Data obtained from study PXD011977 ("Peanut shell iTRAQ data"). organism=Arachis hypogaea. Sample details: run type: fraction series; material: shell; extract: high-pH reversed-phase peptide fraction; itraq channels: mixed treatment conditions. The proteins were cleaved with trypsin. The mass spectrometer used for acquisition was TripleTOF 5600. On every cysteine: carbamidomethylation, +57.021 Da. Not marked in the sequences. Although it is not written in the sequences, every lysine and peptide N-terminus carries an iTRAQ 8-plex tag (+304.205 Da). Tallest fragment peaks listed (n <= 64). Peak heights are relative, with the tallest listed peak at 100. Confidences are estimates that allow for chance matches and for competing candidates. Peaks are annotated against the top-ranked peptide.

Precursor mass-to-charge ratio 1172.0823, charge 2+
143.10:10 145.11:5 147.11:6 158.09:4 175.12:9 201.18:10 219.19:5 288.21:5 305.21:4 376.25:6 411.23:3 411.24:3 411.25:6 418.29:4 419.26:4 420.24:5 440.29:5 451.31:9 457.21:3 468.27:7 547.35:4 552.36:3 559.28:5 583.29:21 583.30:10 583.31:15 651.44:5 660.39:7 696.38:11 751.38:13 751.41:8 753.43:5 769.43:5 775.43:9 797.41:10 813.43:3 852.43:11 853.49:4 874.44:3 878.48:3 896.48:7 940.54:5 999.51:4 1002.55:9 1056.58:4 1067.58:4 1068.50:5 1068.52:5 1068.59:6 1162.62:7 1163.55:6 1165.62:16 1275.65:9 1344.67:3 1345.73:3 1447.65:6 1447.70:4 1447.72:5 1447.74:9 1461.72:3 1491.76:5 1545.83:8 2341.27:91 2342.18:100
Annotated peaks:
158.09,y1-NH3
175.12,y1
411.25,y3
440.29,a1
468.27,b1
583.30,b2
696.38,b3
751.38,y7
852.43,y8
878.48,b5-H2O
999.51,y9
1275.65,y11
1447.70,y13
1491.76,b10
Peptide matches:
- YDLTVGDYLFTPAGDVHR, 99%
Modifications: only the fixed ones
Chemical formula: C100[13C]7H159N26[15N]O32
Monoisotopic mass: 2342.1850 Da
Matched intensity: 17%
Bond coverage: 10 of 17
Measured neutral mass: 2342.150 Da
Residues whose order the peaks leave open: T4-V5, G6-D7, Y8-L9, P12-D15, V16-H17
Another precursor seems to contribute: AGGLGDLNYPLISDVTK [z=2] - y2 552.36, y3 651.44, b6 775.43, b8 1002.55, b9 1165.62